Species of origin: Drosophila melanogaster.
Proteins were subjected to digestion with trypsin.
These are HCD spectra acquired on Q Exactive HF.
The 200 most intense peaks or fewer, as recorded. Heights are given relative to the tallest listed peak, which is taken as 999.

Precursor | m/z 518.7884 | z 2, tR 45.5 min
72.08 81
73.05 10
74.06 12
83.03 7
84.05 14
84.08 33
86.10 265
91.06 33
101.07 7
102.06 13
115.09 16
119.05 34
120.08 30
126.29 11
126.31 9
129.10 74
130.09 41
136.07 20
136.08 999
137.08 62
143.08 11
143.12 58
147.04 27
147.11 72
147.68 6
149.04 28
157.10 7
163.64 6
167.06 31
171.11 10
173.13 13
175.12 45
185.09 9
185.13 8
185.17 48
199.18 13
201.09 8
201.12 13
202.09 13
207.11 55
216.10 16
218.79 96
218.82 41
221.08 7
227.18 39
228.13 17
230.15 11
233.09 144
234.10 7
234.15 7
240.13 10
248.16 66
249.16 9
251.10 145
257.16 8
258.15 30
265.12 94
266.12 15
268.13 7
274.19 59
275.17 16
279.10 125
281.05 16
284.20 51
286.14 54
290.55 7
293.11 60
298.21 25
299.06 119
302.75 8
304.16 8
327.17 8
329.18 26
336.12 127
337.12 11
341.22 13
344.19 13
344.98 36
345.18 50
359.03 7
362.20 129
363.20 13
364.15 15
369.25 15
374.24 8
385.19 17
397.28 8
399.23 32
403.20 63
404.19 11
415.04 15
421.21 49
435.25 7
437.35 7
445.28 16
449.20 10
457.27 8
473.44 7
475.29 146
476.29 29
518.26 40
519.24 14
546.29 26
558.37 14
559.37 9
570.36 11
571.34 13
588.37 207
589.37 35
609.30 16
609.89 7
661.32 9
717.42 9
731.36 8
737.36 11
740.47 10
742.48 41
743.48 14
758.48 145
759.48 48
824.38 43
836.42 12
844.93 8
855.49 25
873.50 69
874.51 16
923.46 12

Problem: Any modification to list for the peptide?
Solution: No, nothing to report.

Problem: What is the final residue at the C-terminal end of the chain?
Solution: Lysine, K.

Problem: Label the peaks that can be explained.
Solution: 147.11 is y_1 +K | 248.16 is y_2 +T | 362.20 is y_3 +N | 475.29 is y_4 +L | 588.37 is y_5 +I | 758.48 is y_7 +GI | 873.50 is y_8 +D | 279.10 is b_2 +YD | 336.12 is b_3 +G | 449.20 is b_4 +I | 129.10 is y_1-H2O | 130.09 is y_1-NH3 | 230.15 is y_2-H2O | 344.19 is y_3-H2O | 345.18 is y_3-NH3 | 457.27 is y_4-H2O | 570.36 is y_5-H2O | 571.34 is y_5-NH3 | 740.47 is y_7-H2O | 855.49 is y_8-H2O | 251.10 is a_2 | 421.21 is a_4 | 143.12 is internal-GI-CO | 171.11 is internal-GI | 199.18 is internal-II-CO | 216.10 is internal-NT | 227.18 is internal-II | 228.13 is internal-LN | 284.20 is internal-GII | 286.14 is internal-DGI | 329.18 is internal-LNT | 341.22 is internal-ILN | 397.28 is internal-GIIL | 399.23 is internal-DGII | 74.06 is imm. T | 84.08 is imm. K-NH3 | 86.10 is imm. L/I | 136.08 is imm. Y | 137.08 is imm. Y+i | 249.16 is y_2+i | 337.12 is b_3+i | 363.20 is y_3+i | 476.29 is y_4+i | 589.37 is y_5+i | 759.48 is y_7+i | 874.51 is y_8+i

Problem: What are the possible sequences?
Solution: YDGIILNTK 0.99

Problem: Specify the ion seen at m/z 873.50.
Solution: m/z 873.50 is labelled y_8, which refers to the last 8 residues (DGIILNTK), charge 1+.

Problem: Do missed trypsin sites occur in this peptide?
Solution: Missed cleavages: none.

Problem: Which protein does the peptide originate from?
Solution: Large ribosomal subunit protein uL5 (RpL11, P46222), residues 175 to 183.